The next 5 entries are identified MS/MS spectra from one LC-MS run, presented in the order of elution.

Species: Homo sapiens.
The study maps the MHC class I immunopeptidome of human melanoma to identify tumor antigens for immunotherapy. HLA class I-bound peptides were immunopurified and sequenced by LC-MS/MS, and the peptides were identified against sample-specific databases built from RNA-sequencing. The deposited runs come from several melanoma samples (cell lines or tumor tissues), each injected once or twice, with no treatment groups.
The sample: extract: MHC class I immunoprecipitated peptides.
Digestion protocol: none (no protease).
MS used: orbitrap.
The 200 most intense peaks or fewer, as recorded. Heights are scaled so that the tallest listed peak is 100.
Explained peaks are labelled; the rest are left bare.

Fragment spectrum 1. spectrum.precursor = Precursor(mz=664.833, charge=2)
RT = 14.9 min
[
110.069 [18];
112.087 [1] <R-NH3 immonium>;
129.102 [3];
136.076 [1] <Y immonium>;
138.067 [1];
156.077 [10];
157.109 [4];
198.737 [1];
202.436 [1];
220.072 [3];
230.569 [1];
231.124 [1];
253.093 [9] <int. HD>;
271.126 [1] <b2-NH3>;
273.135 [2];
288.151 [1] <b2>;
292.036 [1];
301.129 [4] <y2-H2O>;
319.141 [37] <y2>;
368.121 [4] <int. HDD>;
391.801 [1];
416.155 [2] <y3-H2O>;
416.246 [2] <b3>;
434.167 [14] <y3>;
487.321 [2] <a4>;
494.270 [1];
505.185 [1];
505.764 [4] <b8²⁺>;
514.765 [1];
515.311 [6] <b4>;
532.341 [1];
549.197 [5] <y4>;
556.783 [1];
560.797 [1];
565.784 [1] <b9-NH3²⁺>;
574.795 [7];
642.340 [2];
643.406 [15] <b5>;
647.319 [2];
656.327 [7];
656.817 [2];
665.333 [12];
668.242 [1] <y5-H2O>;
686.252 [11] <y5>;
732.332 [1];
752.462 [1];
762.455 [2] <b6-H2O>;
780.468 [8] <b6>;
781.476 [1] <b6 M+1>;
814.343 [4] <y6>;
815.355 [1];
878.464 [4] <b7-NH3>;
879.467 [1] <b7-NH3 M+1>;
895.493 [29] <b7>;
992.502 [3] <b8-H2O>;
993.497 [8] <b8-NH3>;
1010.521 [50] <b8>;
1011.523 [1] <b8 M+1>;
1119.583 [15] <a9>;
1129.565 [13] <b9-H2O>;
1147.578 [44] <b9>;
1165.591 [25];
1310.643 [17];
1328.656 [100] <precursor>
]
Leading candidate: RMKVKHDDHY
Confidence: 99%
Other possibilities: none
Chemical formula: C57H89N19O16S
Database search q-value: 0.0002

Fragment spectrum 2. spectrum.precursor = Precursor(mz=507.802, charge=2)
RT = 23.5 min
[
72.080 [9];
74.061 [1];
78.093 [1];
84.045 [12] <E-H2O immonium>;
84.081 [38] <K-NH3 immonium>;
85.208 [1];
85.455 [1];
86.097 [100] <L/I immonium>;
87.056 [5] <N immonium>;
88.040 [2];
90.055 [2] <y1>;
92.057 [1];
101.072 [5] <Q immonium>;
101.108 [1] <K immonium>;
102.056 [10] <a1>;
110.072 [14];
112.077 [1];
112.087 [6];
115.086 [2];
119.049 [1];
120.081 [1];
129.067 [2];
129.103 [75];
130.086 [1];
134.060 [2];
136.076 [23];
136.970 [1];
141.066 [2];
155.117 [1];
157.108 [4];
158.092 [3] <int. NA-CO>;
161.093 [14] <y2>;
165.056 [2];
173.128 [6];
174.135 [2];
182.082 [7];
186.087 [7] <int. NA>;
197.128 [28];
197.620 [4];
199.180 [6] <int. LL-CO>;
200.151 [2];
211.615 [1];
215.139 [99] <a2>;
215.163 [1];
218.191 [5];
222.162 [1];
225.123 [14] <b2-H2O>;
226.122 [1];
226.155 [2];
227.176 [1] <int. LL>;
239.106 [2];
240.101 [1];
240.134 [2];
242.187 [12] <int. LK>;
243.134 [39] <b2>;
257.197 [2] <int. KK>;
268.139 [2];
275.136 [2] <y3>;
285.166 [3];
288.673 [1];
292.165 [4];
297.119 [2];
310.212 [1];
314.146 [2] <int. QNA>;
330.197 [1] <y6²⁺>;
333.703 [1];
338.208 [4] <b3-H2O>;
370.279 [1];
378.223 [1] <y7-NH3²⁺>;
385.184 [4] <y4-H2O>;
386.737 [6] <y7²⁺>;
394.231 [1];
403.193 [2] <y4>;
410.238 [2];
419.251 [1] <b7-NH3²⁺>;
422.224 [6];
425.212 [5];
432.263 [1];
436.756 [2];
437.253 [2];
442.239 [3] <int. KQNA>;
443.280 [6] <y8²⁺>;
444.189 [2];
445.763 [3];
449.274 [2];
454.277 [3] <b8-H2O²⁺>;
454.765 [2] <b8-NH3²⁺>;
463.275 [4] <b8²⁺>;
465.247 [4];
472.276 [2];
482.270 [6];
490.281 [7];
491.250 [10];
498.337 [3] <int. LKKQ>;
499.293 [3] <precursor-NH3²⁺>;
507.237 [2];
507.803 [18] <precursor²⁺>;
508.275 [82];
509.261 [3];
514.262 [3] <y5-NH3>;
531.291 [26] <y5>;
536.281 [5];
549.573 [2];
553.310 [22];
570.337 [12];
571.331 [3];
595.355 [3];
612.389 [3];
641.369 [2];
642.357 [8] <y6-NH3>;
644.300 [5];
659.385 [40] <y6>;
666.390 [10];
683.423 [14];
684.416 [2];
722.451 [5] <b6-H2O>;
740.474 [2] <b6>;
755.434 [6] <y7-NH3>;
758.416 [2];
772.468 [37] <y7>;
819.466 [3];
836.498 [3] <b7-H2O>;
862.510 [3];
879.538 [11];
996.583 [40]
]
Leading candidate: ELLKKQNAA
Confidence: 99%
Other possibilities: none
Chemical formula: C44H79N13O14
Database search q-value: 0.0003

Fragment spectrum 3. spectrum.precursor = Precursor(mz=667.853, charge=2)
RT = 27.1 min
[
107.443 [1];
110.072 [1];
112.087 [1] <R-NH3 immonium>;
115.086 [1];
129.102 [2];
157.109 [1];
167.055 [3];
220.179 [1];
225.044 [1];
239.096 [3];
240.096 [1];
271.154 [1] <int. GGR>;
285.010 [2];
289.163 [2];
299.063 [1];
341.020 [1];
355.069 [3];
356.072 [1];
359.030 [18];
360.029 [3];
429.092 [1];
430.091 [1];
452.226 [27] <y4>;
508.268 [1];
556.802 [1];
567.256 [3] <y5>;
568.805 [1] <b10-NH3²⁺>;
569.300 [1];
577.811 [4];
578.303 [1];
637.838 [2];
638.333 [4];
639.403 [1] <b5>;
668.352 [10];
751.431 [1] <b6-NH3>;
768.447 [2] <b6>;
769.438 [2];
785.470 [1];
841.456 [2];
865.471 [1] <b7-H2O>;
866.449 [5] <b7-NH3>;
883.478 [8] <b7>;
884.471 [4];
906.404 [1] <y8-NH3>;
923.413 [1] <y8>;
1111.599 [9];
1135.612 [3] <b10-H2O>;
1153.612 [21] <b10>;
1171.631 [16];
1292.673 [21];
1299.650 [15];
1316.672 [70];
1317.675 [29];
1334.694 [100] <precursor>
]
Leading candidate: RVRNIEDGGRY
Confidence: 90%
Other possibilities: none
Chemical formula: C55H91N21O18
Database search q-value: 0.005

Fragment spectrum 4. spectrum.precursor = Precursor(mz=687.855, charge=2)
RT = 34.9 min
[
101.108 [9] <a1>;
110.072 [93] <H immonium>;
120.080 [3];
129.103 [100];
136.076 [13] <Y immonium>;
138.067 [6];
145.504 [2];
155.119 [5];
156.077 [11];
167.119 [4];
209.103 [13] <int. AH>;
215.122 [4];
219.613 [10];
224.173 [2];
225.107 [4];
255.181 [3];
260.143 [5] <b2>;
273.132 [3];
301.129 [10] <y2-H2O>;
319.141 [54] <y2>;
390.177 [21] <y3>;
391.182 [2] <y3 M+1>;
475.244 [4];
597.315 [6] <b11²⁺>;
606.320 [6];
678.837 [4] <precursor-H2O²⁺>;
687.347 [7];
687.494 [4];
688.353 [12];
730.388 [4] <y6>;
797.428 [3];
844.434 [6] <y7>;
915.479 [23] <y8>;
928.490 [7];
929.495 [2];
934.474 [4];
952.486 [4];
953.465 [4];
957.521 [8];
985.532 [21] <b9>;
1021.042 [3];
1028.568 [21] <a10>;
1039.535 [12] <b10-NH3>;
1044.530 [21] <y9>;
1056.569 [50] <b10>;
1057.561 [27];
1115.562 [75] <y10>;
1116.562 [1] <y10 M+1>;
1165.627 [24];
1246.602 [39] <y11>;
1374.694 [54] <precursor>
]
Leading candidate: KMAEANRALAHY
Confidence: 99%
Other possibilities: none
Chemical formula: C59H95N19O17S
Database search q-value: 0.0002

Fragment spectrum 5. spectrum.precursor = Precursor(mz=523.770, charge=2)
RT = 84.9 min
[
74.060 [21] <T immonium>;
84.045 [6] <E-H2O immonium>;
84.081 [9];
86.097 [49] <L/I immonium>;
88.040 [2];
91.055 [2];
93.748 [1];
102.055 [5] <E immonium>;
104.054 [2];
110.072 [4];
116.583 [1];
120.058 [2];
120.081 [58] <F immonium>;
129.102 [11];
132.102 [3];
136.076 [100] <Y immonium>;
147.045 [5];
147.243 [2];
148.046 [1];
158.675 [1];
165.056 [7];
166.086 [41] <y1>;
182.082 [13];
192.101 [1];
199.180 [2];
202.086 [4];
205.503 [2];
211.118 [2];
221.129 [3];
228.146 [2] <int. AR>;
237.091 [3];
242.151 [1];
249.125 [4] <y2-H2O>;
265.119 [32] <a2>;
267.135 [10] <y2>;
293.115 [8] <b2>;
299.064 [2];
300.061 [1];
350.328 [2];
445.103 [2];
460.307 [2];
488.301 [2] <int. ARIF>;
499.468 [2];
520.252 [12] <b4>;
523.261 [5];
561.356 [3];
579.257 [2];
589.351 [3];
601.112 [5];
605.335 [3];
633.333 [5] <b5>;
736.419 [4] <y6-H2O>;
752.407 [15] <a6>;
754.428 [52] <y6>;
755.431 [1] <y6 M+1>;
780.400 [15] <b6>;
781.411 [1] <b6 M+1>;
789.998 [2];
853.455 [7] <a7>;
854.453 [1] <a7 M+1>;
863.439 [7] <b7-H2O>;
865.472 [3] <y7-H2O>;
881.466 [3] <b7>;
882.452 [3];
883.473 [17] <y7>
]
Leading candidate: YEARIFTF
Confidence: 99%
Other possibilities: none
Chemical formula: C51H71N11O13
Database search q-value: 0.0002